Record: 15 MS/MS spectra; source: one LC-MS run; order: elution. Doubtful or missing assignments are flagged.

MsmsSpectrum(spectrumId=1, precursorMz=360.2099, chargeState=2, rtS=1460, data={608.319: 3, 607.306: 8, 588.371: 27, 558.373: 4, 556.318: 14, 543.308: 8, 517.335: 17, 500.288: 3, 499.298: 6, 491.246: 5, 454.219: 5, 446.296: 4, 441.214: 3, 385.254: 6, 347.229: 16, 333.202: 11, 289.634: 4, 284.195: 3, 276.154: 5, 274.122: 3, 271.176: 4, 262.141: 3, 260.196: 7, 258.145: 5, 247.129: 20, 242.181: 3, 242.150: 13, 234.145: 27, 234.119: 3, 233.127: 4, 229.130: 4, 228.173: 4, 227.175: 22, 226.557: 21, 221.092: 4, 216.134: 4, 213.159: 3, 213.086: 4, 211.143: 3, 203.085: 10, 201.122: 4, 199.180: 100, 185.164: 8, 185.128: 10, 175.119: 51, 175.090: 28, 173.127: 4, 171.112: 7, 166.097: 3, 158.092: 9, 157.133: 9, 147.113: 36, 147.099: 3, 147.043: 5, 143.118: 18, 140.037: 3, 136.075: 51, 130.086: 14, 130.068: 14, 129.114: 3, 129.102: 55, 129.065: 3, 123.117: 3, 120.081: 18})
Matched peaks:
147.11	y1 +K
185.13	b2 +AL
242.15	b3 +G
129.10	y1-H2O
130.09	y1-NH3
157.13	a2
Top candidate: ALGLAM(+15.99)K
Match probability: 0.80

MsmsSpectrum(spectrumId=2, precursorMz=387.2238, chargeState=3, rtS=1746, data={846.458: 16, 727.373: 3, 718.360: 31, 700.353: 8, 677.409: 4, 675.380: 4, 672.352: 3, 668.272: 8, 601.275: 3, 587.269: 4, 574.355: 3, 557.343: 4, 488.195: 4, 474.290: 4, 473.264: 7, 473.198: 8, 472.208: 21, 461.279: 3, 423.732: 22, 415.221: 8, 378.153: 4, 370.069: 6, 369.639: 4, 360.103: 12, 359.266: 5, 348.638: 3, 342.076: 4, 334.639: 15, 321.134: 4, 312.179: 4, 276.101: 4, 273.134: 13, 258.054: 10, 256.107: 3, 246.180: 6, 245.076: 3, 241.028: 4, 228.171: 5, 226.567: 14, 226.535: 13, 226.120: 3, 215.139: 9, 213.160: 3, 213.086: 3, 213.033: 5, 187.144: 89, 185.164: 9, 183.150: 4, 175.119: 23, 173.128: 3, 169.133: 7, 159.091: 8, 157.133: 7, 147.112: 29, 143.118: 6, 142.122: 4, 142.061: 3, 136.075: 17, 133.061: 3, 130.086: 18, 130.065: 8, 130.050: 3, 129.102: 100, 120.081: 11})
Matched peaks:
147.11	y1 +K
246.18	y2 +V
359.27	y3 +L
474.29	y4 +D
718.36	y6 +DE
846.46	y7 +K
423.73	y7 2+
473.26	y8 2+ +V
215.14	b2 +TI
129.10	y1-H2O
130.09	y1-NH3
228.17	y2-H2O
700.35	y6-H2O
415.22	y7-NH3 2+
187.14	a2
360.10	int(DED)
488.20	int(KDED)
Top candidate: TIVKDEDLVK
Match probability: 0.99

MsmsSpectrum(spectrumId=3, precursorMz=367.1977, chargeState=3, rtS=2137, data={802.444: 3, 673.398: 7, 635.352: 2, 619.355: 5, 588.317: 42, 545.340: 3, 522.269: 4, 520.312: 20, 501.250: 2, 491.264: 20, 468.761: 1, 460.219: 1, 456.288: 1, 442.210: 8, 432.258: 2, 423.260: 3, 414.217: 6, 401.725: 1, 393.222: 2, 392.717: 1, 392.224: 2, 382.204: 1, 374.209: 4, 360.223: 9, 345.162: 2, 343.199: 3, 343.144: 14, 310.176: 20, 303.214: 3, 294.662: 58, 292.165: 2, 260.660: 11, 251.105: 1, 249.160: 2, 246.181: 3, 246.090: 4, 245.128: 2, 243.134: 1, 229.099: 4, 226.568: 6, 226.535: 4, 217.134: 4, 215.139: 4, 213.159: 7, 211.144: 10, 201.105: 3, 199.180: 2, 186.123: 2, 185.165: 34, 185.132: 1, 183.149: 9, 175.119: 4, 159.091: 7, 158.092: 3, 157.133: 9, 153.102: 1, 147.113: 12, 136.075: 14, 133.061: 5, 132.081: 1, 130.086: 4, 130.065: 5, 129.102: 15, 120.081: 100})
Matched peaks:
147.11	y1 +K
303.21	y2 +R
432.26	y3 +E
545.34	y4 +L
468.76	y7 2+ +IDY
129.10	y1-H2O
130.09	y1-NH3
249.16	a2
136.08	Imm-Y
Top candidate: YIDYLERK
Match probability: 0.90

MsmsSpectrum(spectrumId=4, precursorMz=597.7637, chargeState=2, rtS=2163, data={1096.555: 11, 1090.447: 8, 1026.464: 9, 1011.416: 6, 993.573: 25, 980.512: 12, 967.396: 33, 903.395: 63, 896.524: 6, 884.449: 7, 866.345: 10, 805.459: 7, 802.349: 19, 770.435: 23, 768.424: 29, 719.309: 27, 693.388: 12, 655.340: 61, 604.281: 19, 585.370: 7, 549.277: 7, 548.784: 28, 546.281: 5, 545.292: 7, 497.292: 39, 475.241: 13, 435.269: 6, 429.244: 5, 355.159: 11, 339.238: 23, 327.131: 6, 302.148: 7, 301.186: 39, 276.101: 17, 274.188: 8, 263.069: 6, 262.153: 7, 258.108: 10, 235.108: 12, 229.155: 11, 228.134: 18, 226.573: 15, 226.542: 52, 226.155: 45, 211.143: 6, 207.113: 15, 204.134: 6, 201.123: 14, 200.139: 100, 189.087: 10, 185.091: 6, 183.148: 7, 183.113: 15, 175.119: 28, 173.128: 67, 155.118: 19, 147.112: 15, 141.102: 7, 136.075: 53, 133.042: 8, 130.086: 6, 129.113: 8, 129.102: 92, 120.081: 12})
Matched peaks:
175.12	y1 +R
475.24	y3 +WN
604.28	y4 +E
719.31	y5 +D
866.35	y6 +M(+15.99)
967.40	y7 +T
228.13	b2 +NI
802.35	y6-CH4SO
903.40	y7-CH4SO
200.14	a2
301.19	a3
129.11	Imm-R
Top candidate: NITM(+15.99)DEWNR
Match probability: 0.99

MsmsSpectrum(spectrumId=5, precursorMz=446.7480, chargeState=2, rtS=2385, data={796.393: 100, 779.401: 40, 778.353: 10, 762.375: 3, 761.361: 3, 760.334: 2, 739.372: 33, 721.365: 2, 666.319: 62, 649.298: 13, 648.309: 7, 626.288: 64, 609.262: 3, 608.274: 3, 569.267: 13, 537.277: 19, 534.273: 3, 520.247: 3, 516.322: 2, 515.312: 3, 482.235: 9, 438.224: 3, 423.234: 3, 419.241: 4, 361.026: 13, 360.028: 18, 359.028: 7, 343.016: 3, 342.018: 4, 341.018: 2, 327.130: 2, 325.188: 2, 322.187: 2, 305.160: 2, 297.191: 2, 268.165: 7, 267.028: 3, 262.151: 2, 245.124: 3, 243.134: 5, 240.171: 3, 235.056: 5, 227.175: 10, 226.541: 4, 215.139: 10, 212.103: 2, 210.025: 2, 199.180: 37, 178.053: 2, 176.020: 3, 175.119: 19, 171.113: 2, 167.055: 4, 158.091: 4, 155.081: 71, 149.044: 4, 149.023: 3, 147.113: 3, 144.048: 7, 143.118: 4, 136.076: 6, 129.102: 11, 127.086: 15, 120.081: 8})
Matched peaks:
175.12	y1 +R
322.19	y2 +F
423.23	y3 +T
537.28	y4 +N
666.32	y5 +E
779.40	y6 +L
227.18	b2 +IL
158.09	y1-NH3
305.16	y2-NH3
520.25	y4-NH3
648.31	y5-H2O
649.30	y5-NH3
762.38	y6-NH3
199.18	a2
120.08	Imm-F
Top candidate: ILENTFR
Match probability: 0.99

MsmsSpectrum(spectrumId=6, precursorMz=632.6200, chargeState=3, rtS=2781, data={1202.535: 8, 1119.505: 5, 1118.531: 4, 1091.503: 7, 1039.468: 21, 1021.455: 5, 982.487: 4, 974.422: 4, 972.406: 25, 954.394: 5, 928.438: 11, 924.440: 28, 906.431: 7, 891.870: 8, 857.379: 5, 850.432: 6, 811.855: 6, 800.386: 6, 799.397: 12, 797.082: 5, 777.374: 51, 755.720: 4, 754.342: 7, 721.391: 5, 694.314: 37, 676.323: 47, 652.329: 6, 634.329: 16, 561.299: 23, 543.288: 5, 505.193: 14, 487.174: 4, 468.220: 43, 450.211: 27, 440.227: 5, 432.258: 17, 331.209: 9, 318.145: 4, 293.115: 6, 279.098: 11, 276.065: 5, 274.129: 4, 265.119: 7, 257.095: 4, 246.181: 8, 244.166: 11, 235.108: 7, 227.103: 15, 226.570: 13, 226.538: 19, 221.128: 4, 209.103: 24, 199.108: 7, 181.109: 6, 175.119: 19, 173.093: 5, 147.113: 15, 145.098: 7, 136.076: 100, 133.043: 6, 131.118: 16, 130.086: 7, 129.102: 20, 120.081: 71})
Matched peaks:
175.12	y1 +R
331.21	y3 +GV
432.26	y4 +T
561.30	y5 +E
676.32	y6 +D
777.37	y7 +T
924.44	y8 +F
1039.47	y9 +D
1202.54	y10 +Y
209.10	b2 +HA
468.22	b5 +TGT
694.31	b7 +PE
857.38	b8 +Y
972.41	b9 +D
543.29	y5-H2O
906.43	y8-H2O
1021.46	y9-H2O
450.21	b5-H2O
954.39	b9-H2O
181.11	a2
440.23	a5
145.10	int(AT-CO)
173.09	int(AT)
199.11	int(TP)
227.10	int(PE)
265.12	int(EY-CO)
279.10	int(YD)
293.12	int(EY)
505.19	int(PEYD)
120.08	Imm-F
136.08	Imm-Y
Top candidate: HATGTPEYDFTDETGVR
Match probability: 0.99

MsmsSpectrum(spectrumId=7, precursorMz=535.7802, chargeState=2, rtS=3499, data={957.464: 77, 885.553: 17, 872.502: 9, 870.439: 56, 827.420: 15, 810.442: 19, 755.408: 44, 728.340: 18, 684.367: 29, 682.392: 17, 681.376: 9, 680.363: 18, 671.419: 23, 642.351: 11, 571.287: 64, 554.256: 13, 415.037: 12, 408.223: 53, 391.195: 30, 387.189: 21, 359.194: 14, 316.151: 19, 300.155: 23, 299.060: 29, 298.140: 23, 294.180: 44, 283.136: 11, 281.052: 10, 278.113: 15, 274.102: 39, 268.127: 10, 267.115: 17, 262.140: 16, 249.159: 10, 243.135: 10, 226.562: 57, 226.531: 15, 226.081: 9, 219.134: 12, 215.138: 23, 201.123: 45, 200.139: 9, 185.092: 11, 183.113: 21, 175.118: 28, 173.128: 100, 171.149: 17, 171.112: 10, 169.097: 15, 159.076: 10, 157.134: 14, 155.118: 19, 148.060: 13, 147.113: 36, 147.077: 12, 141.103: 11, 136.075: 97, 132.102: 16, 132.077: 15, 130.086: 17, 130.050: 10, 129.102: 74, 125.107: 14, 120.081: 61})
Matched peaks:
147.11	y1 +K
294.18	y2 +F
408.22	y3 +N
571.29	y4 +Y
684.37	y5 +L
755.41	y6 +A
870.44	y7 +D
957.46	y8 +S
201.12	b2 +LS
316.15	b3 +D
387.19	b4 +A
129.10	y1-H2O
130.09	y1-NH3
391.20	y3-NH3
554.26	y4-NH3
183.11	b2-H2O
298.14	b3-H2O
173.13	a2
359.19	a4
274.10	int(SDA)
278.11	int(YN)
300.16	int(DAL)
120.08	Imm-F
136.08	Imm-Y
Top candidate: LSDALYNFK
Match probability: 0.99

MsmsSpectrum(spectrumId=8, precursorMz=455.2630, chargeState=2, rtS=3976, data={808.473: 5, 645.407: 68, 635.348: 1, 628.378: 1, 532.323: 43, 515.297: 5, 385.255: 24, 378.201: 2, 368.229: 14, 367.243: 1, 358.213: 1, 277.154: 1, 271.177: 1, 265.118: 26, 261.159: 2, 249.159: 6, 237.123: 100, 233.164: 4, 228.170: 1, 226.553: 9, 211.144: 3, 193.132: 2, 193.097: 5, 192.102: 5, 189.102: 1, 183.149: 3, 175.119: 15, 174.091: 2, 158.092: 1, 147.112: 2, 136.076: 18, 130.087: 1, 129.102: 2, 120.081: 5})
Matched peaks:
175.12	y1 +R
385.26	y3 +PI
532.32	y4 +F
645.41	y5 +I
808.47	y6 +Y
265.12	b2 +TY
378.20	b3 +I
158.09	y1-NH3
271.18	y2-NH3
367.24	y3-H2O
368.23	y3-NH3
515.30	y4-NH3
628.38	y5-NH3
237.12	a2
183.15	int(PI-CO)
211.14	int(PI)
233.16	int(IF-CO)
249.16	int(YI-CO)
261.16	int(IF)
277.15	int(YI)
358.21	int(IFP)
120.08	Imm-F
136.08	Imm-Y
Top candidate: TYIFPIR
Match probability: 0.99

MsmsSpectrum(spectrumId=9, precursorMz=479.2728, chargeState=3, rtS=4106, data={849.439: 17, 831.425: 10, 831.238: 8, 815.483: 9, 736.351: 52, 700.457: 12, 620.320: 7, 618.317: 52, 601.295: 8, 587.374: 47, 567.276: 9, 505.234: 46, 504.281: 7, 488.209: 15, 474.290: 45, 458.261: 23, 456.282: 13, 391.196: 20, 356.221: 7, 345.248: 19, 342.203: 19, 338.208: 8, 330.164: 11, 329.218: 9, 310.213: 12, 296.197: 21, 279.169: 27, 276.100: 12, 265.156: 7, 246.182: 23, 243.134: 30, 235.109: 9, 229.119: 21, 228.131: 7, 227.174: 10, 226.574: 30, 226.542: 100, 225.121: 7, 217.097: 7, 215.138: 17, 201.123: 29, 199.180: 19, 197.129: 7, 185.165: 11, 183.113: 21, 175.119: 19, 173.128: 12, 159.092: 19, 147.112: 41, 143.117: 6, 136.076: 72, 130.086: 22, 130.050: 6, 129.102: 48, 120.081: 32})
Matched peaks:
147.11	y1 +K
246.18	y2 +V
345.25	y3 +V
173.13	y3 2+
474.29	y4 +E
587.37	y5 +I
700.46	y6 +L
815.48	y7 +D
329.22	b3 +KSI
458.26	b4 +E
736.35	b6 +YD
849.44	b7 +L
129.10	y1-H2O
130.09	y1-NH3
456.28	y4-H2O
831.43	b7-H2O
330.16	int(SIE)
342.20	int(DLI)
136.08	Imm-Y
Top candidate: KSIEYDLIEVVK
Match probability: 0.85
Lower-ranked matches: KSIEYDLLEVVK, 0.15

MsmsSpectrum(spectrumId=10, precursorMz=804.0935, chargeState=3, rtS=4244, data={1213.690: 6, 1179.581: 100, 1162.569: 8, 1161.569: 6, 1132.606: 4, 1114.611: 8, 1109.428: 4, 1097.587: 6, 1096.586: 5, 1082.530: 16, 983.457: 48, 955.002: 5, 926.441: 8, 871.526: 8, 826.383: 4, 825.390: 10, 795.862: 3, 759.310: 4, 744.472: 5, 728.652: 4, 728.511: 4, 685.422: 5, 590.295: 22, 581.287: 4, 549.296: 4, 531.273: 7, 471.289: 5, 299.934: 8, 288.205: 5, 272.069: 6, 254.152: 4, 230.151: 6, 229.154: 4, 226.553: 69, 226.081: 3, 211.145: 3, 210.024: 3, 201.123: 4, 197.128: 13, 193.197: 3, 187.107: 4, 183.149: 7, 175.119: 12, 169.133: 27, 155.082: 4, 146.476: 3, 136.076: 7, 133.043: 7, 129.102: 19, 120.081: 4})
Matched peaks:
175.12	y1 +R
288.21	y2 +I
825.39	y6
926.44	y7 +T
983.46	y8 +G
1082.53	y9 +V
1179.58	y10 +P
590.30	y10 2+
230.15	b2 +TK
471.29	b4 +QL
685.42	b6 +TI
871.53	b8 +SV
1132.61	b11 +SSS
1161.57	y10-H2O
1162.57	y10-NH3
581.29	y10-H2O 2+
1114.61	b11-H2O
1213.69	b12-H2O
169.13	int(VP-CO)
187.11	int(SV)
197.13	int(VP)
201.12	int(IS)
254.15	int(PVG)
136.08	Imm-Y
Top candidate: TKQLTISVSSSVPVGTYNMEIR
Match probability: 0.99

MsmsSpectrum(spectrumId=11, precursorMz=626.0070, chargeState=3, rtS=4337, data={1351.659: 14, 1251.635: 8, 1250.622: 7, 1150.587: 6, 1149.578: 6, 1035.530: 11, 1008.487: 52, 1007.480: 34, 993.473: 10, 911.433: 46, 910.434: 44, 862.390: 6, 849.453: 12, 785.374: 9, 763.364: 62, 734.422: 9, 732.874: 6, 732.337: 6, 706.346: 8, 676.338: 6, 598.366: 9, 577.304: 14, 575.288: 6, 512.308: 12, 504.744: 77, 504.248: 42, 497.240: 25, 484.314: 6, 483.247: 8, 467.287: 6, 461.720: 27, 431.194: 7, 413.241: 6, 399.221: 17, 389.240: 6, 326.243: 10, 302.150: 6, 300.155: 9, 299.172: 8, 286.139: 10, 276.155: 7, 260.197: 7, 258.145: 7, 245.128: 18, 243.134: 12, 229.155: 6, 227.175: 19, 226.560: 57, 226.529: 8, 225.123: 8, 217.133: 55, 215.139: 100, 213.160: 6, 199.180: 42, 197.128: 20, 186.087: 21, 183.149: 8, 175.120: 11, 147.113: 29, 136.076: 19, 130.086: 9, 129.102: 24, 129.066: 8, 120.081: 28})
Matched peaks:
175.12	y1 +R
734.42	y6
849.45	y7 +D
1035.53	y8 +W
1149.58	y9 +N
575.29	y9 2+
1250.62	y10 +T
1351.66	y11 +T
676.34	y11 2+
732.87	y12 2+ +I
227.18	b2 +II
199.18	a2
120.08	Imm-F
1150.59	y9 isotope
1251.64	y10 isotope
Top candidate: IIGQITTNWDFNVAKR
Match probability: 0.90
Likely co-fragmented peptide: EIPFGEGMLEK (2+, m/z 625.31): y1 147.11, b2 243.13, y2 276.16, y3 389.24, y7 763.36, y8 910.43, y9 1007.48

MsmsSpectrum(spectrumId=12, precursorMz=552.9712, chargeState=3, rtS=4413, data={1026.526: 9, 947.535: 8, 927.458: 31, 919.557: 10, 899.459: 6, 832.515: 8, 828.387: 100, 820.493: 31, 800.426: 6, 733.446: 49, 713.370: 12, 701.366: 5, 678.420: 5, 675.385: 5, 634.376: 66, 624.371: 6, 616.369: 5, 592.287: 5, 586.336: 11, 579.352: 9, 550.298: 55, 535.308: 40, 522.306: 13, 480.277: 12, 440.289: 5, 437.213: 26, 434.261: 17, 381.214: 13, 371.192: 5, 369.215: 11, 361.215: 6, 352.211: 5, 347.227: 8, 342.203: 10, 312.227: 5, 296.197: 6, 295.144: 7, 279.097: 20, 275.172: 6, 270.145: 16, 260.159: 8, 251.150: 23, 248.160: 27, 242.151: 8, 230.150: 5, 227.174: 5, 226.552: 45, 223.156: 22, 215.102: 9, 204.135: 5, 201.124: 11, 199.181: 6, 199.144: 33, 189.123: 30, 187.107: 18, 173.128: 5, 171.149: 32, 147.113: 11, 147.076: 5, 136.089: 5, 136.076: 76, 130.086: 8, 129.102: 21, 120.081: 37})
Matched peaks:
147.11	y1 +K
204.14	y2 +G
275.17	y3 +A
675.39	y7
227.17	b2 +IL
342.20	b3 +D
129.10	y1-H2O
130.09	y1-NH3
187.11	y2-NH3
199.18	a2
Top candidate: ILDVEVANQGVMIAGK
Match probability: 0.90
Likely co-fragmented peptide: HIGEIYDVVVTSVTK (3+, m/z 553.97): y2 248.16, b2 251.15, y3 347.23, y4 434.26, b4 437.21, y5 535.31, b5 550.30, y6 634.38, y7 733.45, b7 828.39, y8 832.52, b8 927.46, y9 947.54, b9 1026.53

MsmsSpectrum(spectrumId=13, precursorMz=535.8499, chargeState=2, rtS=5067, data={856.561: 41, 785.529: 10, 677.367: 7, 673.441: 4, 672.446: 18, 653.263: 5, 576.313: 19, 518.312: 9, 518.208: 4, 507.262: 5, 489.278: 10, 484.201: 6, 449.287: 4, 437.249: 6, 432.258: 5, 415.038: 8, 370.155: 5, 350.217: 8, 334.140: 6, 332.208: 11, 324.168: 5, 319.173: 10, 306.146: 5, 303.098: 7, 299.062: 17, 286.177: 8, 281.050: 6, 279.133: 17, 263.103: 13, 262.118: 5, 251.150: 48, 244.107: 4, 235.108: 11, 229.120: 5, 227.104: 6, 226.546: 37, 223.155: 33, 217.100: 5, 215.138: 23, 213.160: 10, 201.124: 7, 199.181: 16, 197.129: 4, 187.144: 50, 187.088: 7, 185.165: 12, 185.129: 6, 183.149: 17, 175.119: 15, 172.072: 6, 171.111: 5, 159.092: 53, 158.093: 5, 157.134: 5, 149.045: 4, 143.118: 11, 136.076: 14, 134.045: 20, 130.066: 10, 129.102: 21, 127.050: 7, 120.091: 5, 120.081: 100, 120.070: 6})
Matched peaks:
175.12	y1 +R
672.45	y6
785.53	y7 +L
856.56	y8 +A
215.14	b2 +TI
286.18	b3 +A
158.09	y1-NH3
197.13	b2-H2O
187.14	a2
Top candidate: TIALSIILAR
Match probability: 0.90

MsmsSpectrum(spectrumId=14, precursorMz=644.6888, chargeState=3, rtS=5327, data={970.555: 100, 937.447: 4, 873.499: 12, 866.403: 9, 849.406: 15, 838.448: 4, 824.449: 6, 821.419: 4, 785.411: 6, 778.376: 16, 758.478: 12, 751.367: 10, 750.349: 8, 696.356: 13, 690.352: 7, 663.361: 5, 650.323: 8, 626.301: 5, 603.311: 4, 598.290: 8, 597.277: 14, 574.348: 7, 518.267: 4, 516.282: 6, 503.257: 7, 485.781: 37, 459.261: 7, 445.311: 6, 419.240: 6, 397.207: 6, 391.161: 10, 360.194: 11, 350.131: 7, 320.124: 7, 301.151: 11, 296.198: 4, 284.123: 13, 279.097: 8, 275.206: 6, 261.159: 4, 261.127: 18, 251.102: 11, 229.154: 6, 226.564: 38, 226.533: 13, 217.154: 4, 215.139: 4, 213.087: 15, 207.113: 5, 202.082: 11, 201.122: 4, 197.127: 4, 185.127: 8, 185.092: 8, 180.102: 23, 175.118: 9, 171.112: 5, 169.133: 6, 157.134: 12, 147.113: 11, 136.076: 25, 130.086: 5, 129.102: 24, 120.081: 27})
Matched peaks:
147.11	y1 +K
275.21	y2 +K
445.31	y4 +AV
574.35	y5 +E
758.48	y7 +AL
873.50	y8 +D
970.56	y9 +P
485.78	y9 2+
261.13	b2 +IM(+15.99)
360.19	b3 +V
459.26	b4 +V
516.28	b5 +G
778.38	b7 +FD
849.41	b8 +A
129.10	y1-H2O
130.09	y1-NH3
197.13	b2-CH4SO
296.20	b3-CH4SO
785.41	b8-CH4SO
821.42	a8
157.13	int(AI-CO)
171.11	int(AV)
185.09	int(PD-CO)
185.13	int(AI)
213.09	int(PD)
284.12	int(PDA)
320.12	int(GFD)
391.16	int(GFDA)
397.21	int(DAIP)
120.08	Imm-F
Top candidate: IM(+15.99)VVGFDAIPDALEAVKK
Match probability: 0.99

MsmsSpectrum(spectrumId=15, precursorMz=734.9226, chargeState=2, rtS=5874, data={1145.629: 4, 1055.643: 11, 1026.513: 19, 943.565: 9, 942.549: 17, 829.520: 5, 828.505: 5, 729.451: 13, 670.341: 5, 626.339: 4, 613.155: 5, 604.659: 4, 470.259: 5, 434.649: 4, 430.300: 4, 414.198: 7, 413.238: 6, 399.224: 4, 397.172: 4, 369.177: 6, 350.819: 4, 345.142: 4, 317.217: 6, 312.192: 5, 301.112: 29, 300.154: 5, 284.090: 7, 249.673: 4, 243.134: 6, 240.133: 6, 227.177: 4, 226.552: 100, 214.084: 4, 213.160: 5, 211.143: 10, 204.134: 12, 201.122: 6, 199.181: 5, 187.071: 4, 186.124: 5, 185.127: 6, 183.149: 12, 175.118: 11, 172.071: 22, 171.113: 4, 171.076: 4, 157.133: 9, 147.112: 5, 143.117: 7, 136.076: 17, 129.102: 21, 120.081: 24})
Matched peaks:
147.11	y1 +K
204.13	y2 +G
317.22	y3 +I
430.30	y4 +L
729.45	y7 +GLE
828.51	y8 +V
942.55	y9 +N
1055.64	y10 +L
172.07	b2 +NG
301.11	b3 +E
414.20	b4 +L
129.10	y1-H2O
186.12	y2-H2O
284.09	b3-NH3
397.17	b4-NH3
300.15	int(GEL)
399.22	int(VGLE)
413.24	int(GELL)
470.26	int(ELLN)
Top candidate: NGELLNVGLELIGK
Match probability: 0.99

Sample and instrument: Derived from Fervidobacterium pennivorans DSM 9078. The study asks which enzymes the thermophilic anaerobe Fervidobacterium pennivorans DSM 9078 uses to degrade chicken feather keratin. Cells were grown with feather or glucose as the sole carbon source, and both the cellular proteome and the exoproteome were analysed by label-free shotgun proteomics. Proteins were extracted by bead-beating, briefly run into SDS-PAGE as a single band, alkylated and digested with trypsin. Peptides were analysed on an Orbitrap Exploris 480 in data-dependent mode and quantified by spectral counting. Recorded for this sample: strain: DSM 9078; genome: CP003260. The protein sample was treated with trypsin for digestion. Spectra from Orbitrap Exploris 480.